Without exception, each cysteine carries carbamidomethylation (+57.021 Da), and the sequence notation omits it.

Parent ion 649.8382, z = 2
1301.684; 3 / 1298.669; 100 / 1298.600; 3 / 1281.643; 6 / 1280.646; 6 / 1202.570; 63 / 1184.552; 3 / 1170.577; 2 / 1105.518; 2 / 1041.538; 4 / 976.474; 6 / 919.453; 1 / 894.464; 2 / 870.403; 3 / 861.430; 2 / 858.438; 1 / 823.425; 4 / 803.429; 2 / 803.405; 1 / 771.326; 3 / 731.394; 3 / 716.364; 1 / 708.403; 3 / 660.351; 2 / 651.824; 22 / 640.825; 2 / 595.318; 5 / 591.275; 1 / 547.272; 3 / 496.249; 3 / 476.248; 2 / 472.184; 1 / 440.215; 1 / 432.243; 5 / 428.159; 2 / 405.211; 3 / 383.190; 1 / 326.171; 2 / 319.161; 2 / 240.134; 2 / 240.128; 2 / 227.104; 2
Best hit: KEFADLVSYAR (prob. 0.90)
Explained intensity: 46%
Backbone bonds with an ion: 7 of 10
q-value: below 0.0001
Explained peaks: 240.134 b2-H2O, 405.211 b3, 476.248 b4, 496.249 y4, 591.275 b5, 595.318 y5, 708.403 y6, 803.429 b7, 823.425 y7, 894.464 y8, 1041.538 y9, 1170.577 y10, 1298.669 parent

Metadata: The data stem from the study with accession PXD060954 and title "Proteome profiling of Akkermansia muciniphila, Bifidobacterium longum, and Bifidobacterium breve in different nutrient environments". Organism: Akkermansia muciniphila ATCC BAA-835. The protein sample was treated with trypsin for digestion. Analysis was carried out on timsTOF Pro.